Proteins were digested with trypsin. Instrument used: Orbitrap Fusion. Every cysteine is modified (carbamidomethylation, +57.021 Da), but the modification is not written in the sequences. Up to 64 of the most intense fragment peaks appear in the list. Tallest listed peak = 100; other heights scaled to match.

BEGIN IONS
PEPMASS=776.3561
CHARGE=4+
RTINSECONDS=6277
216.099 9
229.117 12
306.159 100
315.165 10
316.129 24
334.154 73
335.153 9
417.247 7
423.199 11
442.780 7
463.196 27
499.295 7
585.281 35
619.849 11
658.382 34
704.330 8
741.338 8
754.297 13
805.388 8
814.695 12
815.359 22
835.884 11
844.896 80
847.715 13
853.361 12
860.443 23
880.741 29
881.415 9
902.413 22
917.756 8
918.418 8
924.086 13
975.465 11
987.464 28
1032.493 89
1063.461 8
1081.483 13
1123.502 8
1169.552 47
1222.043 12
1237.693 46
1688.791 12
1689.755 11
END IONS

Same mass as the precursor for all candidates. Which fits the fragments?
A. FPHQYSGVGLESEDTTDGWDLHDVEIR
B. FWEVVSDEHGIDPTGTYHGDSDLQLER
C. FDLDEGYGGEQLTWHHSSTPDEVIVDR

Result: B, FWEVVSDEHGIDPTGTYHGDSDLQLER. b and y ions matched in the spectrum: 1 for A, 18 for B and 0 for C.

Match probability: 99%
Peak assignments: 229.117 int EV, 306.159 a2, 316.129 int WE, 334.154 b2, 417.247 y3, 423.199 int HGID, 463.196 b3, 585.281 y10 2+, 658.382 y5, 704.330 y19 3+, 814.695 y22 3+, 835.884 y15-H2O 2+, 844.896 y15 2+, 847.715 y23 3+, 853.361 b23 3+, 860.443 y7, 880.741 y24 3+, 902.413 y16 2+, 975.465 y8, 987.464 y18 2+, 1032.493 y9, 1169.552 y10, 1688.791 y15